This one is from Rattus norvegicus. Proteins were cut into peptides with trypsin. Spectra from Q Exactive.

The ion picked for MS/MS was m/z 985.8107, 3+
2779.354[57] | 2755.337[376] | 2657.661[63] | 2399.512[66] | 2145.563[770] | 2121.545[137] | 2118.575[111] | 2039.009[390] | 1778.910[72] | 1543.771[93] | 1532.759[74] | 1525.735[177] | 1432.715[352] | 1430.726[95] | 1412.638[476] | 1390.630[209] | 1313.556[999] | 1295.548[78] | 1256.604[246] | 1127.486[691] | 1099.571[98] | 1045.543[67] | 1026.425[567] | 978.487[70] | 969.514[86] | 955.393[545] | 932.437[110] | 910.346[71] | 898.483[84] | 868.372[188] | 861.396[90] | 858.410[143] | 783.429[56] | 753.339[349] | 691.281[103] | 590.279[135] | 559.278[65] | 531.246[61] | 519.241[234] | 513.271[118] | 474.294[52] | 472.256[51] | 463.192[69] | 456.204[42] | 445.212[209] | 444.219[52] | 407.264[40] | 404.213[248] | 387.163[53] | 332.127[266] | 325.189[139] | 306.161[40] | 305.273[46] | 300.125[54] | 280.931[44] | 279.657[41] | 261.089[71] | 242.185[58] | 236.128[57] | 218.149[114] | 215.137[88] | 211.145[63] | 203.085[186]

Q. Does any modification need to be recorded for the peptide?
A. No modifications to list.

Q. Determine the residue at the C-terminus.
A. K, that is, lysine.

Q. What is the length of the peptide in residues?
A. Its length is 27 residues.

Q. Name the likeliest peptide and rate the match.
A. AMELKPLNFSNNALVWTASDYADGEAK [0.99]

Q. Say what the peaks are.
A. 218.149 [y2], 404.213 [y4], 519.241 [y5], 590.279 [y6], 753.339 [y7], 868.372 [y8], 955.393 [y9], 1026.425 [y10], 1127.486 [y11], 1313.556 [y12], 1412.638 [y13], 1525.735 [y14], 203.085 [b2], 332.127 [b3], 445.212 [b4], 783.429 [b7], 1430.726 [b13], 1543.771 [b14], 1295.548 [y12-H2O], 211.145 [int(PL)], 242.185 [int(LK)], 261.089 [int(ME)], 325.189 [int(PLN)], 387.163 [int(SNNA)], 463.192 [int(NFSN)], 472.256 [int(PLNF)]

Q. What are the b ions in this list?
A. b2, b3, b4, b7, b13 and b14.

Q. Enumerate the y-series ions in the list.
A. y2, y4, y5, y6, y7, y8, y9, y10, y11, y12, y13 and y14.

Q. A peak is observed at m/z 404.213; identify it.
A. m/z 404.213 represents y4, namely the last 4 residues (GEAK), charge 1+.

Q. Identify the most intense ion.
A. The signal at m/z 1313.556 corresponds to y12, namely the last 12 residues (WTASDYADGEAK), charge 1+.